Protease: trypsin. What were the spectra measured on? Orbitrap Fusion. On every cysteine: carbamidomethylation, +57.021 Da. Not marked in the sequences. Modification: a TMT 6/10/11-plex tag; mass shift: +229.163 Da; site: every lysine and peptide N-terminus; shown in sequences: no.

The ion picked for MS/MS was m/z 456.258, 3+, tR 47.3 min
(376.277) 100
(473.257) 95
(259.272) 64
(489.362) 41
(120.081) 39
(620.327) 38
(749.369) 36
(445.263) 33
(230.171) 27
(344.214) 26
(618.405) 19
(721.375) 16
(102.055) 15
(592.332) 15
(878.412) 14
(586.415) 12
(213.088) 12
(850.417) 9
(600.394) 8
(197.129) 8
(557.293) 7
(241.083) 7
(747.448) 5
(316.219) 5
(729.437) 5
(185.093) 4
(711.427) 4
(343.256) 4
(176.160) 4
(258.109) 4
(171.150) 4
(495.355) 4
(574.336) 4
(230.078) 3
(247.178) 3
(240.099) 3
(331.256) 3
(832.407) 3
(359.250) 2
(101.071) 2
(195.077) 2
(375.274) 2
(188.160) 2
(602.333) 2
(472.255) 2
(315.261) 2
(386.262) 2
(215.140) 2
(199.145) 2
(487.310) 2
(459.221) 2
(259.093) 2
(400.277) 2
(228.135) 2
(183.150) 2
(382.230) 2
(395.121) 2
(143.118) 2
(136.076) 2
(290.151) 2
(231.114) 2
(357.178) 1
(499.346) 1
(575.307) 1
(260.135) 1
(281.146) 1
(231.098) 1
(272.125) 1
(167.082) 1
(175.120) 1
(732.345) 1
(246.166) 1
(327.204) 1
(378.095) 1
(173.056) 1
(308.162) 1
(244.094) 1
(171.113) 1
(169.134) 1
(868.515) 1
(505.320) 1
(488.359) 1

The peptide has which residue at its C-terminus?
Residue: lysine (K).

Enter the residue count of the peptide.
It contains 7 residues.

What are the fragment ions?
376.277 [y1], 489.362 [y2], 618.405 [y3], 747.448 [y4], 344.214 [b1], 473.257 [b2], 620.327 [b3], 749.369 [b4], 878.412 [b5], 359.250 [y1-NH3], 600.394 [y3-H2O], 729.437 [y4-H2O], 732.345 [b4-NH3], 316.219 [a1], 445.263 [a2], 592.332 [a3], 721.375 [a4], 850.417 [a5], 231.098 [internal-EE-CO], 241.083 [internal-EE-H2O], 259.093 [internal-EE], 102.055 [immonium E], 120.081 [immonium F], 230.171 [intact tag]

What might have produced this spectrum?
1. NEFEEIK 99%